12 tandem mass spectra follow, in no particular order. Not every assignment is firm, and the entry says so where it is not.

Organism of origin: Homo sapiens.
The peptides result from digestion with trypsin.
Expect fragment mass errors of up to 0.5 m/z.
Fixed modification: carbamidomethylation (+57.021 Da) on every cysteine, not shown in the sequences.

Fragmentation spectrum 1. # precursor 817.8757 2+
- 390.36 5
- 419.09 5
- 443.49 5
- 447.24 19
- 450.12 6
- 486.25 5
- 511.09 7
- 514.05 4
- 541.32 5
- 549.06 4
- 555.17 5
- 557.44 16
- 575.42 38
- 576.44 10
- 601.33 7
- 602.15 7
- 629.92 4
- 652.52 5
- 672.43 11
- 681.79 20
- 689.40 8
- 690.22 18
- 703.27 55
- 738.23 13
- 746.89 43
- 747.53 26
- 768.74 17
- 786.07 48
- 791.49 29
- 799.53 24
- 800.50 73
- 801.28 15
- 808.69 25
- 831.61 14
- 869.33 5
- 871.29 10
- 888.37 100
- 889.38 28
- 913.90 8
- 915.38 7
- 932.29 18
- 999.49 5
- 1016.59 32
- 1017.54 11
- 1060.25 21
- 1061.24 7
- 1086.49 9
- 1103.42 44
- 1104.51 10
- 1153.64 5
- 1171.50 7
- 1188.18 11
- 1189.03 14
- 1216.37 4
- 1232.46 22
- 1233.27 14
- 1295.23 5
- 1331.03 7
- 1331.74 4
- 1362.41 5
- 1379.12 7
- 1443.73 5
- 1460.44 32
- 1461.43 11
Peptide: AALM(+15.99)ESQGQQQE(+14.02)ER
Confidence: favoured
Next best: AALM(+15.99)ESQGQQQEE(+14.02)R, outside chance
Species: Homo sapiens
Ions assigned for the first candidate: 447.24 -> y3, 514.05 -> b5-H2O, 575.42 -> y4, 576.44 -> y4+i, 601.33 -> b6-H2O, 690.22 -> y11(2+), 703.27 -> y5, 746.89 -> y12(2+), 808.69 -> precursor-H2O(2+), 831.61 -> y6, 871.29 -> y7-NH3, 888.37 -> y7, 889.38 -> y7+i, 915.38 -> b9-NH3, 932.29 -> b9, 999.49 -> y8-NH3, 1016.59 -> y8, 1017.54 -> y8+i, 1060.25 -> b10, 1061.24 -> b10+i, 1086.49 -> y9-NH3, 1103.42 -> y9, 1104.51 -> y9+i, 1171.50 -> b11-NH3, 1232.46 -> y10, 1233.27 -> y10+i, 1331.74 -> b12, 1362.41 -> y11-NH3, 1443.73 -> b13-NH3, 1460.44 -> b13, 1461.43 -> b13+i

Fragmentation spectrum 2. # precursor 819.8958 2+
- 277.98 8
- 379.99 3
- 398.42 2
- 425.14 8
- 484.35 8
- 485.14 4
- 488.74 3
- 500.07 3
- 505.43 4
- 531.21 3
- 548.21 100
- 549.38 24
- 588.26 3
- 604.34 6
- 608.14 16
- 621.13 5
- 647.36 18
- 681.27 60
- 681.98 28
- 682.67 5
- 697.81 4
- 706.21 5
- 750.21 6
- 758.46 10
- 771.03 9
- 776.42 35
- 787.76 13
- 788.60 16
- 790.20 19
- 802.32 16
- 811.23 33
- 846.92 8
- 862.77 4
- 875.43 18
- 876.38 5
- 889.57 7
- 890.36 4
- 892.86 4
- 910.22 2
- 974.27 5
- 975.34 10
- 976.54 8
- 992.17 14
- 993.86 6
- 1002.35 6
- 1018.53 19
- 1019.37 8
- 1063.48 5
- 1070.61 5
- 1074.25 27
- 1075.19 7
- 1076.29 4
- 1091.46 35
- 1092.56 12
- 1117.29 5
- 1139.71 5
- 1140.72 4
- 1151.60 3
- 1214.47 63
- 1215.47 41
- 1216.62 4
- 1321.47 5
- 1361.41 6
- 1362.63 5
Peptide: YNFPVE(+14.02)VEVPM(+15.99)ER
Confidence: favoured
Next best: YNFPVEVE(+14.02)VPM(+15.99)ER, outside chance
Species: Homo sapiens
Ions assigned for the first candidate: 277.98 -> b2, 425.14 -> b3, 531.21 -> y4-NH3, 548.21 -> y4, 549.38 -> y4+i, 604.34 -> b5-NH3, 608.14 -> y10(2+), 621.13 -> b5, 647.36 -> y5, 681.27 -> y11(2+), 758.46 -> y6-H2O, 776.42 -> y6, 811.23 -> precursor-H2O(2+), 875.43 -> y7, 876.38 -> y7+i, 975.34 -> b8-NH3, 976.54 -> b8-NH3+i, 1018.53 -> y8, 1019.37 -> y8+i, 1063.48 -> a9, 1091.46 -> b9, 1092.56 -> b9+i, 1214.47 -> y10, 1215.47 -> y10+i

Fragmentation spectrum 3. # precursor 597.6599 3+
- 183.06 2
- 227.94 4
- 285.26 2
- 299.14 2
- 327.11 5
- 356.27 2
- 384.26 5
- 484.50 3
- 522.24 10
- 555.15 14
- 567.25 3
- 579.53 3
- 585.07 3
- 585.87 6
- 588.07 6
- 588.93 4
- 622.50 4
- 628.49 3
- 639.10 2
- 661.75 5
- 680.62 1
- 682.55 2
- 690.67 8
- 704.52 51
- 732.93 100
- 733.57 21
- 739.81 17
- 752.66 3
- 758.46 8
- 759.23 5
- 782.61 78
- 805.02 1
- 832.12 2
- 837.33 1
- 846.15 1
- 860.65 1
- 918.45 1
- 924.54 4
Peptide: AGVVGPE(+14.02)LHEQLLSAEK
Confidence: outside chance
Next best: AGVVGPELHE(+14.02)QLLSAEK, outside chance
Ions assigned for the first candidate: 227.94 -> b3, 299.14 -> a4, 327.11 -> b4, 384.26 -> b5, 522.24 -> y14(3+), 555.15 -> y15(3+), 704.52 -> y12(2+), 732.93 -> y13(2+), 758.46 -> b15(2+), 782.61 -> y14(2+)

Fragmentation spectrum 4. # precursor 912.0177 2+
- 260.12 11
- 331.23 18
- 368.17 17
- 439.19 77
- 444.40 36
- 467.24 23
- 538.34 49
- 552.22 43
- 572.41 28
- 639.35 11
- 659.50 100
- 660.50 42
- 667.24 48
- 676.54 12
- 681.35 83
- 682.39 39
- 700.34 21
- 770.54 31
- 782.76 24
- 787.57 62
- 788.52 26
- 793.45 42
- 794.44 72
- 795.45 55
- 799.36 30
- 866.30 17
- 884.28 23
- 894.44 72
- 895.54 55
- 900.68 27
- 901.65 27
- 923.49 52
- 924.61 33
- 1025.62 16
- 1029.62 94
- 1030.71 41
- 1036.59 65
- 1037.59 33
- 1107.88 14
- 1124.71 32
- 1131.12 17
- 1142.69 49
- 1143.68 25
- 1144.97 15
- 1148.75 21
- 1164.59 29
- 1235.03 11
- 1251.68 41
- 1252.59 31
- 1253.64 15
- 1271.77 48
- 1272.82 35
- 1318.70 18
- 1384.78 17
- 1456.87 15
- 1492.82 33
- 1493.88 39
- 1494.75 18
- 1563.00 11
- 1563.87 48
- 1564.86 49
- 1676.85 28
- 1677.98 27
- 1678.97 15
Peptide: (+26.02)-NVQALEIELQSQLALK
Confidence: probable
Precursor error: +0.5 ppm
Matched intensity: 65%
Species: Homo sapiens
Ions assigned: 260.12 -> y2, 331.23 -> y3, 368.17 -> b3, 439.19 -> b4, 444.40 -> y4, 552.22 -> b5, 572.41 -> y5, 659.50 -> y6, 660.50 -> y6+i, 681.35 -> b6, 682.39 -> b6+i, 787.57 -> y7, 788.52 -> y7+i, 794.44 -> b7, 900.68 -> y8, 923.49 -> b8, 924.61 -> b8+i, 1029.62 -> y9, 1030.71 -> y9+i, 1036.59 -> b9, 1037.59 -> b9+i, 1142.69 -> y10, 1143.68 -> y10+i, 1164.59 -> b10, 1251.68 -> b11, 1252.59 -> b11+i, 1271.77 -> y11, 1272.82 -> y11+i, 1384.78 -> y12, 1492.82 -> b13, 1563.87 -> b14, 1564.86 -> b14+i, 1676.85 -> b15, 1677.98 -> b15+i

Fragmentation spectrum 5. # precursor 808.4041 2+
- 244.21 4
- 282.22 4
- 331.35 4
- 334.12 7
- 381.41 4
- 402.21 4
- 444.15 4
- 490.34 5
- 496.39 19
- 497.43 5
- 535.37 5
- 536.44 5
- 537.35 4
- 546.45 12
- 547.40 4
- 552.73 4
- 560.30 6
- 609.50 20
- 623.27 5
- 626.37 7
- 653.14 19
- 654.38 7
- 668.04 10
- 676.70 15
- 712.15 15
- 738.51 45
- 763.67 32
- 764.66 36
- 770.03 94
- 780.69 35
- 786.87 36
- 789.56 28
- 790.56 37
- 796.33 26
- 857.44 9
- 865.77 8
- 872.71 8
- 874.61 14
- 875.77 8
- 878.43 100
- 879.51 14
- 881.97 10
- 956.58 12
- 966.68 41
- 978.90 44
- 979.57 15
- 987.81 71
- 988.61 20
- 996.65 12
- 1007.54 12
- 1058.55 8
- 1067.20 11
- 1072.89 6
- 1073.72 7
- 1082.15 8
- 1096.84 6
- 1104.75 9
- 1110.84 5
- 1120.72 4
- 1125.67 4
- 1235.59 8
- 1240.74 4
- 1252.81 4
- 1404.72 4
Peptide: (+26.02)-AALVDLEPGTM(+15.99)DSVR
Confidence: uncertain
Ions assigned: 282.22 -> b3, 381.41 -> b4, 496.39 -> b5, 497.43 -> b5+i, 609.50 -> b6, 623.27 -> y5, 668.04 -> y12(2+), 738.51 -> b7, 874.61 -> b9-H2O, 875.77 -> b9-H2O+i, 878.43 -> y8, 879.51 -> y8+i, 1007.54 -> y9, 1120.72 -> y10, 1235.59 -> y11

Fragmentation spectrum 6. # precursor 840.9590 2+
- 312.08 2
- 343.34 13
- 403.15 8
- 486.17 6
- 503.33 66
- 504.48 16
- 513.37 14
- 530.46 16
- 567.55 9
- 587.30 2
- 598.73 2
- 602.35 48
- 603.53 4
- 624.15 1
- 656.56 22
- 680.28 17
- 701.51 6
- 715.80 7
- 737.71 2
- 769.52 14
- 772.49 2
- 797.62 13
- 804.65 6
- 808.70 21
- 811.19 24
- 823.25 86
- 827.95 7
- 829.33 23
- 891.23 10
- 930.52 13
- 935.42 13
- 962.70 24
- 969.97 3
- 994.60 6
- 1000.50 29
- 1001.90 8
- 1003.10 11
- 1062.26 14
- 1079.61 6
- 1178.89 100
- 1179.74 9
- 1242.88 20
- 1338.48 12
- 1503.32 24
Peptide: (+26.02)-LLDAQLATGGLVCPAR
Confidence: probable
Precursor error: +0.3 ppm
Matched intensity: 46%
Species: Homo sapiens
Ions assigned: 343.34 -> y3, 486.17 -> y4-NH3, 503.33 -> y4, 504.48 -> y4+i, 567.55 -> b5, 602.35 -> y5, 603.53 -> y5+i, 680.28 -> b6, 772.49 -> y7, 829.33 -> y8, 930.52 -> y9, 1079.61 -> b11, 1178.89 -> b12, 1179.74 -> b12+i, 1242.88 -> y12

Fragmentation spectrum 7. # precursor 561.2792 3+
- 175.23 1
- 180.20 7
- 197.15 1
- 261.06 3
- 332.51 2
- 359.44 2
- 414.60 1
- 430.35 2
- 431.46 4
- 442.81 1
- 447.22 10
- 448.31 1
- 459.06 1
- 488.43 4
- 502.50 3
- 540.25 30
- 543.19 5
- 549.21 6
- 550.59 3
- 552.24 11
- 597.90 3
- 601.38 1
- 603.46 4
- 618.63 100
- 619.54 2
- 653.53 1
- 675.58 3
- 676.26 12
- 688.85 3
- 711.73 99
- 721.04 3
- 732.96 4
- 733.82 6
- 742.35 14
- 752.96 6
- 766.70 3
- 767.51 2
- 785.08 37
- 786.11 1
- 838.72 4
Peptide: IM(+15.99)ADIRAQ(+0.98)YDELAR
Confidence: probable
Precursor error: +1.0 ppm
Matched intensity: 78%
Species: Homo sapiens
Ions assigned: 180.20 -> y3(2+), 261.06 -> b2, 359.44 -> y3, 447.22 -> b4, 448.31 -> b4+i, 488.43 -> y4, 540.25 -> b9(2+), 597.90 -> b10(2+), 603.46 -> y5, 618.63 -> y10(2+), 676.26 -> y11(2+), 711.73 -> y12(2+), 766.70 -> y6, 767.51 -> y6+i, 785.08 -> y13(2+)

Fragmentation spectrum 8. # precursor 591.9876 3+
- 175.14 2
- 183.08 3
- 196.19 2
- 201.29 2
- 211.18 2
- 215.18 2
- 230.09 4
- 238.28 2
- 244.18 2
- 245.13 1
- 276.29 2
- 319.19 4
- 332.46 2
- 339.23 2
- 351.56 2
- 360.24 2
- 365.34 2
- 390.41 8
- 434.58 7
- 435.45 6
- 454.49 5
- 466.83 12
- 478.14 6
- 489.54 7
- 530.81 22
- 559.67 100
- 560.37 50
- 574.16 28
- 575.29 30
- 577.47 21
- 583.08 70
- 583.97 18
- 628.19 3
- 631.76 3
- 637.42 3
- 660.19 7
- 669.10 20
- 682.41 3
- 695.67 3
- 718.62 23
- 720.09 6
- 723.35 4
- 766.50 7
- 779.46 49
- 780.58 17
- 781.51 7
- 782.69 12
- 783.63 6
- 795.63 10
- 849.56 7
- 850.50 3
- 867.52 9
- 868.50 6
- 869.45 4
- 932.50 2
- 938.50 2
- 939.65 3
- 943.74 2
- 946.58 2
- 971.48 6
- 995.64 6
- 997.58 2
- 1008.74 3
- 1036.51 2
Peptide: (+26.02)-AIKVEQATKPSFESGR
Confidence: probable
Precursor error: -0.6 ppm
Matched intensity: 45%
Species: Homo sapiens
Ions assigned: 175.14 -> y1, 211.18 -> b2, 319.19 -> y3, 339.23 -> b3, 454.49 -> y8(2+), 559.67 -> y15(3+), 577.47 -> y5-H2O, 669.10 -> y12(2+), 682.41 -> y6, 718.62 -> y13(2+), 766.50 -> b7, 779.46 -> y7, 780.58 -> y7+i, 782.69 -> y14(2+), 849.56 -> b8-H2O, 850.50 -> b8-H2O+i, 867.52 -> b8, 868.50 -> b8+i, 995.64 -> b9, 1008.74 -> y9

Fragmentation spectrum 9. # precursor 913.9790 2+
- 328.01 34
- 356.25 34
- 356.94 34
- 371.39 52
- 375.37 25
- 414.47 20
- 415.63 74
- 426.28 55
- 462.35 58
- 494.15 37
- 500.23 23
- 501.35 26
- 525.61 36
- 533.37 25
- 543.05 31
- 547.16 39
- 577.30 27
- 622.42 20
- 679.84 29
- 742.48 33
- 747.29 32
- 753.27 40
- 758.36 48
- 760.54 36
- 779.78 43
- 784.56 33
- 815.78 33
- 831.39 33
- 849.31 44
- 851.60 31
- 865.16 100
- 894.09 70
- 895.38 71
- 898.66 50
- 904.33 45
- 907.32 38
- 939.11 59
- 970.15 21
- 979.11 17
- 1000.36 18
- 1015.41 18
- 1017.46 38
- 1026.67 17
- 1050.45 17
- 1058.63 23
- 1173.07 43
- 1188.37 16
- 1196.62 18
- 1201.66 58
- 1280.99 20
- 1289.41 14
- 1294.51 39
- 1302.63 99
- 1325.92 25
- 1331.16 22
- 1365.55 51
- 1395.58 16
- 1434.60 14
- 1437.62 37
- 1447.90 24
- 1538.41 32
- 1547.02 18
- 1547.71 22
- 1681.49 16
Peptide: (+26.02)-QAEAVTALEQQVASLDK
Confidence: probable
Precursor error: +0.7 ppm
Matched intensity: 25%
Species: Homo sapiens
Ions assigned: 375.37 -> y3, 426.28 -> b4, 462.35 -> y4, 500.23 -> y9-H2O(2+), 533.37 -> y5, 760.54 -> y7, 1000.36 -> y9-NH3, 1017.46 -> y9, 1050.45 -> b10-NH3, 1201.66 -> y11, 1294.51 -> b12, 1302.63 -> y12, 1365.55 -> b13, 1434.60 -> b14-H2O, 1547.71 -> b15-H2O

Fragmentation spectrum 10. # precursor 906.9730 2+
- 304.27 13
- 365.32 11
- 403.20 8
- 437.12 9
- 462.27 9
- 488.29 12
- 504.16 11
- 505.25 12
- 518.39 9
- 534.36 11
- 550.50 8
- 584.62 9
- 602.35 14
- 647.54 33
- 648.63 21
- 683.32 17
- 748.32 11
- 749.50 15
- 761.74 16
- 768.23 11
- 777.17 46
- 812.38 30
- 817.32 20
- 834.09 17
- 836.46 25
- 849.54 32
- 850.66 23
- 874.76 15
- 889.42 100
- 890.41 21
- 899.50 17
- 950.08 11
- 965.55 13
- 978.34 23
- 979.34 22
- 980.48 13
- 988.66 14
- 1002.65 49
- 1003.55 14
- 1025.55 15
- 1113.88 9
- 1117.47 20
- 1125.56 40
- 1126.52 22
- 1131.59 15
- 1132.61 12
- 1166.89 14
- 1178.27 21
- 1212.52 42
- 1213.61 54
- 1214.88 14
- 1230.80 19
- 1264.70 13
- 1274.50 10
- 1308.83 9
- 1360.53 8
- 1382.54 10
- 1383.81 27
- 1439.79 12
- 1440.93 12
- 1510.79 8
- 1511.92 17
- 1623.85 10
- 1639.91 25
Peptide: LFIGGLSFETTEE(+14.02)SLR
Confidence: uncertain
Next best: LFIGGLSFETTE(+14.02)ESLR, uncertain
Species: Homo sapiens
Ions assigned for the first candidate: 403.20 -> a4, 488.29 -> b5, 518.39 -> y4, 647.54 -> y5, 748.32 -> y6, 777.17 -> y14(2+), 849.54 -> y7, 978.34 -> y8, 1125.56 -> y9, 1126.52 -> y9+i, 1212.52 -> y10, 1382.54 -> y12, 1439.79 -> y13, 1440.93 -> y13+i

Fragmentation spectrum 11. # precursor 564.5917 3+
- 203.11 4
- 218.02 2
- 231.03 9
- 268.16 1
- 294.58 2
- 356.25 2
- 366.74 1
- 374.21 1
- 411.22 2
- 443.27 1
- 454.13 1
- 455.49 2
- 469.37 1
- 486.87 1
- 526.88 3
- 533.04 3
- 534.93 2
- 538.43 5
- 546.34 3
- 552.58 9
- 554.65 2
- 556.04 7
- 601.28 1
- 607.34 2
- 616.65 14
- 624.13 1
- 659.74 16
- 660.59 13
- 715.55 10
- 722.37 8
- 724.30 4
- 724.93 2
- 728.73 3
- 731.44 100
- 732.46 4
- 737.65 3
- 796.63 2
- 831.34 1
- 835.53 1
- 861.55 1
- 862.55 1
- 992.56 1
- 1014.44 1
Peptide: TEE(+14.02)SPASDEAGEKEAK
Confidence: outside chance
Ions assigned: 203.11 -> a2, 218.02 -> y2, 231.03 -> b2, 607.34 -> y12-H2O(2+), 616.65 -> y12(2+), 659.74 -> y13(2+), 722.37 -> y14-H2O(2+), 728.73 -> b14-H2O(2+), 731.44 -> y14(2+), 737.65 -> b14(2+)

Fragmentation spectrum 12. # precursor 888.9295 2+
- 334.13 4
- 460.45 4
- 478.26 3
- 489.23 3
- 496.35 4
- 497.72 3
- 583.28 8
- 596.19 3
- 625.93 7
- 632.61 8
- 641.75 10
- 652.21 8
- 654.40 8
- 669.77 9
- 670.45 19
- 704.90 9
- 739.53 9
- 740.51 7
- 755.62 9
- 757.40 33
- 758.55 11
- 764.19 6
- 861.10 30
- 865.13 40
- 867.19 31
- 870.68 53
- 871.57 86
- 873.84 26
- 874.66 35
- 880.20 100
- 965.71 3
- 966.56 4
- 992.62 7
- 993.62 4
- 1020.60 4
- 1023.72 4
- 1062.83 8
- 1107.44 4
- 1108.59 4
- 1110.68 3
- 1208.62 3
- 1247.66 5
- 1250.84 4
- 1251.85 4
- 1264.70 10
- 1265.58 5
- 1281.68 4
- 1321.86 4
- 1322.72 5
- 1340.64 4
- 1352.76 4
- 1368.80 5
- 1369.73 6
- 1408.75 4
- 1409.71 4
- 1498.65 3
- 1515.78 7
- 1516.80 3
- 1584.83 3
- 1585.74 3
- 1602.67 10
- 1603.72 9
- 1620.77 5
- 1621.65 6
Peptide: SYTSGPGSR(+14.02)ISSSSFSR
Confidence: probable
Precursor error: +0.3 ppm
Matched intensity: 46%
Species: Homo sapiens
Ions assigned: 334.13 -> b3-H2O, 583.28 -> y5, 641.75 -> y12(2+) or b13(2+), 652.21 -> y6-H2O, 669.77 -> y13(2+), 670.45 -> y6, 739.53 -> y7-H2O, 757.40 -> y7, 758.55 -> y7+i, 870.68 -> y8, 880.20 -> precursor-H2O(2+), 992.62 -> a10, 1020.60 -> b10, 1107.44 -> b11, 1110.68 -> y10-NH3, 1264.70 -> b13-NH3 or y12-NH3, 1340.64 -> a14, 1368.80 -> b14, 1408.75 -> y14-NH3, 1409.71 -> y14-NH3+i, 1498.65 -> b15-NH3, 1515.78 -> b15, 1516.80 -> b15+i, 1584.83 -> b16-H2O, 1602.67 -> b16, 1603.72 -> b16+i